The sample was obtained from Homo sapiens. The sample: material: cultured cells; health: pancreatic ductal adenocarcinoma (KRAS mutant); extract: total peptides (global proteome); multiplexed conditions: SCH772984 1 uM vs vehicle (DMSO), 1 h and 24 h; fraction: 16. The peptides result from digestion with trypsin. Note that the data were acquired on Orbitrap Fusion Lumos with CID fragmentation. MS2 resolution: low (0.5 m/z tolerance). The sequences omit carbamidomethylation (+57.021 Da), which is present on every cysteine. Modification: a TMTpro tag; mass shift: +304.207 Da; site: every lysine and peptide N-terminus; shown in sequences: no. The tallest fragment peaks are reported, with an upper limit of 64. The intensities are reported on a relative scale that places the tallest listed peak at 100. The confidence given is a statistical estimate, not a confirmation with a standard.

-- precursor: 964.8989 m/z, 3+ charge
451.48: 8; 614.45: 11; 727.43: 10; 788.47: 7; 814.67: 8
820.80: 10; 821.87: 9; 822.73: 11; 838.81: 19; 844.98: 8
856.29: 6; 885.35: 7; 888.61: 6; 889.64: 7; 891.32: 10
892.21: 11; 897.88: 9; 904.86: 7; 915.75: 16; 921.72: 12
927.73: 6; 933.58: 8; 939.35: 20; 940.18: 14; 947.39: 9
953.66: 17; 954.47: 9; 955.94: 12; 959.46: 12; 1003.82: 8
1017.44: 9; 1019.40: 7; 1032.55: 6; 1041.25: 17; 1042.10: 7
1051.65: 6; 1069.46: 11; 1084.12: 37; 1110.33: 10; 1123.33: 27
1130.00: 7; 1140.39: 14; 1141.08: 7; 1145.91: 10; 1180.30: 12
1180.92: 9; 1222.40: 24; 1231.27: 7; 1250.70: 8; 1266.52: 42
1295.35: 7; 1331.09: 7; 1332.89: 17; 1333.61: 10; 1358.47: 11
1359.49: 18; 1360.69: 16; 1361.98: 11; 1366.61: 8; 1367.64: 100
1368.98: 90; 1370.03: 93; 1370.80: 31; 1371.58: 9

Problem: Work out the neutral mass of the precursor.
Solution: 2891.675 Da. Working: subtract the proton mass 1.00728 from the m/z, then multiply by 3.

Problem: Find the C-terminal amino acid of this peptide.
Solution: Lysine, symbol K.

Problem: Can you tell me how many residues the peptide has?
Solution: The peptide is 20 residues long.

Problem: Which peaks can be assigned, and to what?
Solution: {"y(1) +K": 451.48, "y(2) +Y": 614.45, "y(3) +L": 727.43, "y(8)": 1250.70, "y(13)^2": 939.35, "y(14)^2 +E": 1003.82, "y(19)^2": 1266.52, "b(5)": 788.47, "b(16)^2": 1019.40, "b(18)^2 +EL": 1140.39, "b(15)-H2O^2": 953.66}

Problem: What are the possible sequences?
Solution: GQNALVELQTQRPIALELYK, 99%

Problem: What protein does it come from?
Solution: HBS1-like protein (HBS1L, Q9Y450), residues 638 to 657.

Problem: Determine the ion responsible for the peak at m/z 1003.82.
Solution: The ion at m/z 1003.82 is y(14)^2, corresponding to the last 14 residues (ELQTQRPIALELYK), charge 2+.